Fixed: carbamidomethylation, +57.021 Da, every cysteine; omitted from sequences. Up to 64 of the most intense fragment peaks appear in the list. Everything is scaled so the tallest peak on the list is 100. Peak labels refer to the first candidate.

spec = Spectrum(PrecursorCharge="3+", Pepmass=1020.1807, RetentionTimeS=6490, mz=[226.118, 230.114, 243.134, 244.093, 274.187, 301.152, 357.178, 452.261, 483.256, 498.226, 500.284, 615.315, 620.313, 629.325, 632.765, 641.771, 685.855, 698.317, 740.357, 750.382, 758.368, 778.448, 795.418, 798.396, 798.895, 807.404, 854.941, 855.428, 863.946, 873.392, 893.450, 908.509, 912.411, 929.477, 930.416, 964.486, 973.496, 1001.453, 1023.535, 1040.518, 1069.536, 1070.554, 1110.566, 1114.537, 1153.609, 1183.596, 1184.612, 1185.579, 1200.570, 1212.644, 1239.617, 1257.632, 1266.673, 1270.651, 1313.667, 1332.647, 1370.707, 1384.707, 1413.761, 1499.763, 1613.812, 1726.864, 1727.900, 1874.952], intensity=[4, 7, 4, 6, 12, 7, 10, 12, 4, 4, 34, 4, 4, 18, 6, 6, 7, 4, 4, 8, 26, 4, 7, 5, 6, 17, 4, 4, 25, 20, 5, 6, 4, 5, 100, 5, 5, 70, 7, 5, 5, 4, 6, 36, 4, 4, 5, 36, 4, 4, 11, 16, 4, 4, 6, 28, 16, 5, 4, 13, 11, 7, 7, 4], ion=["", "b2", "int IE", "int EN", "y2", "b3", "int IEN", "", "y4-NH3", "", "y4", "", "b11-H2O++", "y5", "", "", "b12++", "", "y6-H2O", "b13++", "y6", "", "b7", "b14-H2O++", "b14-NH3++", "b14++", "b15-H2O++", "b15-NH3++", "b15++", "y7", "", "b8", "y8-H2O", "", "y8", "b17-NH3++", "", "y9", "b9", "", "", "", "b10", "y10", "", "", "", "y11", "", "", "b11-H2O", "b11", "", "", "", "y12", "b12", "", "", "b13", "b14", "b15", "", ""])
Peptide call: TQALMLHIDSFIENLFALAGDEEPEVR (0.99)
Formula: C136H212N34O44S | Calculated mass: 3057.5117 Da | Error: +2.8 ppm | Explained intensity: 83% | Bond coverage: 20 of 26 | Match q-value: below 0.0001 | Source protein: Transportin-1 (TNPO1, Q92973) | Protein positions: 214-240 | Organism: Homo sapiens | Observed mass: 3057.520 Da | Residues the ladder does not order: T1-Q2, L4-H7, P24-E25, V26-R27

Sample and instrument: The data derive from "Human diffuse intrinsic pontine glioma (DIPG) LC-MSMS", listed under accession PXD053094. The material is from Homo sapiens. Conditions of this sample: material: anti-Flag immunoprecipitate from whole-cell lysate; extract: Flag affinity pull-down, SDS-PAGE gel bands. Protein cleavage by trypsin. Run on Q Exactive HF, fragmented with HCD.